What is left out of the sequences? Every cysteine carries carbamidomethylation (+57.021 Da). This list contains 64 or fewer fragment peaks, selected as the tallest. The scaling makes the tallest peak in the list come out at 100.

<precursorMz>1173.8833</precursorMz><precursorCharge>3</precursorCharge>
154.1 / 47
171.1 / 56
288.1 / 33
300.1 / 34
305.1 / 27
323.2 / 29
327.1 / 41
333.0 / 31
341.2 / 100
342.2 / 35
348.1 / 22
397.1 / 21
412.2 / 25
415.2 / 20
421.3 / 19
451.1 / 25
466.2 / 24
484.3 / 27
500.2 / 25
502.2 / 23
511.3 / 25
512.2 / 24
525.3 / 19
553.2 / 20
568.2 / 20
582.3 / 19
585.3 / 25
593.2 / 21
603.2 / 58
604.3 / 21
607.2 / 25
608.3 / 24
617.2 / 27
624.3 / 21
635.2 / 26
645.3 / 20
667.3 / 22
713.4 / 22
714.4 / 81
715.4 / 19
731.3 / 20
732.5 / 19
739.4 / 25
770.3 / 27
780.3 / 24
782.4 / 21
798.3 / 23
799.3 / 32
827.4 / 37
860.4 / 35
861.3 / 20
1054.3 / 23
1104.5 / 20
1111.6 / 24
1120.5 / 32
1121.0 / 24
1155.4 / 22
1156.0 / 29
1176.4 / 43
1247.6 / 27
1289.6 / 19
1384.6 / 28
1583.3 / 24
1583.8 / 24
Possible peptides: {"N(+0.98)GDPSYYVEAIAVSGIGDIAAAHANSDEKPTEEK": "80%", "none of these": "20%"}
Precursor neutral mass: 3518.628 Da
Fragment ions:
603.2 y5
731.3 y6
860.4 y7
1176.4 y10
1247.6 y11
624.3 y11(2+)
1384.6 y12
799.3 y15(2+)
1120.5 y22(2+)
1156.0 y23(2+)
288.1 b3
635.2 b6
798.3 b7
585.3 y5-18
713.4 y6-18
617.2 b6-18
780.3 b7-18
607.2 a6
770.3 a7
714.4 y21(3+) or y6-17
604.3 y5 iso1
861.3 y7 iso1

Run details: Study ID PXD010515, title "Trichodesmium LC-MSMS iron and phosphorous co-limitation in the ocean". The sample material stems from Trichodesmium erythraeum IMS101. Sample details: strain: IMS101. Enzyme: trypsin. Instrument | Orbitrap Fusion. Fragment m/z values are accurate only to about 0.5.